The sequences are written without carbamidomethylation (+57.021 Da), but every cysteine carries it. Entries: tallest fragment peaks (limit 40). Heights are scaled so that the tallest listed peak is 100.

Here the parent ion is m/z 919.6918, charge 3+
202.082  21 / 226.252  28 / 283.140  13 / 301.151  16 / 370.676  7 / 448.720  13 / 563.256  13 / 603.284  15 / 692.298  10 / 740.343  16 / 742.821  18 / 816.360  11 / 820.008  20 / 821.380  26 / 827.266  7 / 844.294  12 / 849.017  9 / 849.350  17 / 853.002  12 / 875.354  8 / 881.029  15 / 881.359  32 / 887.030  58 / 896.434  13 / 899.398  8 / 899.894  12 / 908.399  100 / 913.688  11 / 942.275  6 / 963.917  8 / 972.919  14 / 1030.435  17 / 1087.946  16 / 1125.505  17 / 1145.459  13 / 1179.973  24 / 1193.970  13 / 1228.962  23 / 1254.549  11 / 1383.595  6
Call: NSVS[+79.9663]DDDEPSFTEEGGDGVHNEANR, 99%
Modified residues: phosphorylation on S4; Formula: C106H158N33O52P; Precursor mass error: +2.3 ppm; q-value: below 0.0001; Observed mass: 2756.054 Da
Assigned peaks: y(5) at 603.284, y(6) at 740.343, y(6)++ at 370.676, y(8) at 896.434, y(8)++ at 448.720, y(11) at 1125.505, y(11)++ at 563.256, y(12) at 1254.549, y(13) at 1383.595, y(13)++ at 692.298, y(14)++ at 742.821, y(15)++ at 816.360, y(17)++ at 908.399, y(18)++ at 972.919, y(19)++ at 1030.435, y(20)++ at 1087.946, y(21)++ at 1145.459, y(22)++ at 1228.962, b(2) at 202.082, b(3) at 301.151, b(8) at 942.275, y(17)-H2O++ at 899.398, y(17)-NH3++ at 899.894, y(18)-H2O++ at 963.917, y(22)-H3PO4++ at 1179.973, b(3)-H2O at 283.140, b(8)-H3PO4 at 844.294, prec-H3PO4+++ at 887.030, prec-H2O+++ at 913.688

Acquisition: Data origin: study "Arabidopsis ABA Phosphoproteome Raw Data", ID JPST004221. Sample: Arabidopsis thaliana. The sample: strain: Col-0; genotype: wild type; material: shoot; treatment: abscisic acid (ABA); dose: 50 µM; time: 90 min; extract: phosphopeptide enrichment (HAMMOC). Digest: trypsin. The instrument was Q Exactive, and the fragmentation method was HCD.